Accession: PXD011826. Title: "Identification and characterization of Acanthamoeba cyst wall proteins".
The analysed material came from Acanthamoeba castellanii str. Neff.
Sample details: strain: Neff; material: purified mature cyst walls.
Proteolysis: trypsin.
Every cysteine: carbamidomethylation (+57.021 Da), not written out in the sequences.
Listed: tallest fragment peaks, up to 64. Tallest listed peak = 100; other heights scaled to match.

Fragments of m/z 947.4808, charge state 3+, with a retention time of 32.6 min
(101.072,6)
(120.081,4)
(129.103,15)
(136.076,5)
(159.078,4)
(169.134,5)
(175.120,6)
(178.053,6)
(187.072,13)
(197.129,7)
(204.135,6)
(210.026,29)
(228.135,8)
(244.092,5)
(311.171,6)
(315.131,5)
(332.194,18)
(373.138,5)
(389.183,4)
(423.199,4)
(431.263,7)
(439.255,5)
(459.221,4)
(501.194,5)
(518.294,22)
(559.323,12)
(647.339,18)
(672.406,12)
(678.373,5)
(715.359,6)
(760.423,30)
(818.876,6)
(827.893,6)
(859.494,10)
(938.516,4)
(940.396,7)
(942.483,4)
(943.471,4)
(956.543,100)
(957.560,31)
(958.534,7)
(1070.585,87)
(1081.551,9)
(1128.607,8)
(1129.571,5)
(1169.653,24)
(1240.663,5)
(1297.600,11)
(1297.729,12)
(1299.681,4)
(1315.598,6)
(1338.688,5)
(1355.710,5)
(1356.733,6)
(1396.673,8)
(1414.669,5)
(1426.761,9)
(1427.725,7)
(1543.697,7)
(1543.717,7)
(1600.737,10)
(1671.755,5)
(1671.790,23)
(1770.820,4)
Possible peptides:
  GEGEQTQNLKETVEGAVNPVLESVGAGK (prob. 99%)
Mods: none; Formula: C119H198N34O46; Monoisotopic mass: 2839.4199 Da; Matched intensity: 70%; Protein: HAM1-like N-terminal domain-containing protein (ACA1_113500, L8H497); Residues: 229-256; Observed mass: 2839.421 Da; Residues whose order the peaks leave open: G1-E2, T6-T12, G25-A26, G27-K28
Ion assignments:
(101.072,6) [imm(Q)]
(120.081,4) [unknown]
(129.103,15) [y1-H2O]
(136.076,5) [unknown]
(159.078,4) [a2]
(169.134,5) [int PV-CO]
(175.120,6) [unknown]
(178.053,6) [unknown]
(187.072,13) [b2]
(197.129,7) [int PV]
(204.135,6) [y2]
(210.026,29) [unknown]
(228.135,8) [int NL]
(244.092,5) [b3]
(311.171,6) [int VNP]
(315.131,5) [int GEQ]
(332.194,18) [y4]
(373.138,5) [b4]
(389.183,4) [unknown]
(423.199,4) [unknown]
(431.263,7) [y5]
(439.255,5) [int PVLE]
(459.221,4) [unknown]
(501.194,5) [b5]
(518.294,22) [y6]
(559.323,12) [unknown]
(647.339,18) [y7]
(672.406,12) [unknown]
(678.373,5) [unknown]
(715.359,6) [unknown]
(760.423,30) [y8]
(818.876,6) [unknown]
(827.893,6) [b16-NH3(2+)]
(859.494,10) [y9]
(938.516,4) [y10-H2O]
(940.396,7) [b9-NH3]
(942.483,4) [unknown]
(943.471,4) [unknown]
(956.543,100) [y10]
(957.560,31) [unknown]
(958.534,7) [unknown]
(1070.585,87) [y11]
(1081.551,9) [unknown]
(1128.607,8) [unknown]
(1129.571,5) [unknown]
(1169.653,24) [y12]
(1240.663,5) [unknown]
(1297.600,11) [b12-H2O]
(1297.729,12) [y14]
(1299.681,4) [unknown]
(1315.598,6) [b12]
(1338.688,5) [unknown]
(1355.710,5) [unknown]
(1356.733,6) [unknown]
(1396.673,8) [b13-H2O]
(1414.669,5) [b13]
(1426.761,9) [y15]
(1427.725,7) [unknown]
(1543.697,7) [unknown]
(1543.717,7) [b14]
(1600.737,10) [b15]
(1671.755,5) [unknown]
(1671.790,23) [b16]
(1770.820,4) [unknown]